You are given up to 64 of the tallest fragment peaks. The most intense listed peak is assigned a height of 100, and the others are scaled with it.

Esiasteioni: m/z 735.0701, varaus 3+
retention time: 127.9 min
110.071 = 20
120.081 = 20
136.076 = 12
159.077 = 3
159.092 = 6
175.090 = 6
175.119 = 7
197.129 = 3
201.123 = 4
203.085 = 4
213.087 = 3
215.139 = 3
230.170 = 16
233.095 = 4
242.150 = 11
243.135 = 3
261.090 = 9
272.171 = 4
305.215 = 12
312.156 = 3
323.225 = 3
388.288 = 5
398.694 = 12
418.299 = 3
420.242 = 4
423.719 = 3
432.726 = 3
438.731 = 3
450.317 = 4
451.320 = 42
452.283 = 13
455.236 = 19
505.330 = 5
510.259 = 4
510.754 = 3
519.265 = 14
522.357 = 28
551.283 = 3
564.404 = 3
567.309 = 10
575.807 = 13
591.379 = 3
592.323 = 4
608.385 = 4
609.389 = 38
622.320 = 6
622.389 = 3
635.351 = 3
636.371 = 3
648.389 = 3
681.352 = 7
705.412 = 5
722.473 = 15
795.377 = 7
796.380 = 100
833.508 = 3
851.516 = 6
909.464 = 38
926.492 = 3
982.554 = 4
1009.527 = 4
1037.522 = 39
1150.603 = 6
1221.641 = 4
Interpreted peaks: {"451.320": "y1", "522.357": "y2", "609.389": "y3", "722.473": "y4", "851.516": "y5", "982.554": "y6", "452.283": "b1", "567.309": "b2", "681.352": "b3", "796.380": "b4", "909.464": "b5", "1037.522": "b6", "1150.603": "b7", "1221.641": "b8", "505.330": "y2-NH3", "591.379": "y3-H2O", "833.508": "y5-H2O", "1009.527": "a6", "159.077": "internal-SA", "175.090": "internal-AM-CO", "201.123": "internal-LS", "203.085": "internal-AM", "215.139": "internal-EL-CO", "233.095": "internal-ME-CO", "242.150": "internal-LQ", "243.135": "internal-EL", "261.090": "internal-ME", "120.081": "immonium F", "305.215": "whole tag"}
Potential peptides:
* [TMTpro]-FDNDLQLAMELSAK[TMTpro] - very strong, 99%
Matched intensity: 68%; Backbone bonds with an ion: 13 of 13; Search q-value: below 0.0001; Protein match: Ankyrin repeat domain-containing protein 13A (ANKRD13A, Q8IZ07); Precursor neutral mass: 2202.188 Da

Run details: Taxon: Homo sapiens. Protease for the digest: trypsin. How were the spectra acquired? On Orbitrap Exploris 480, using HCD.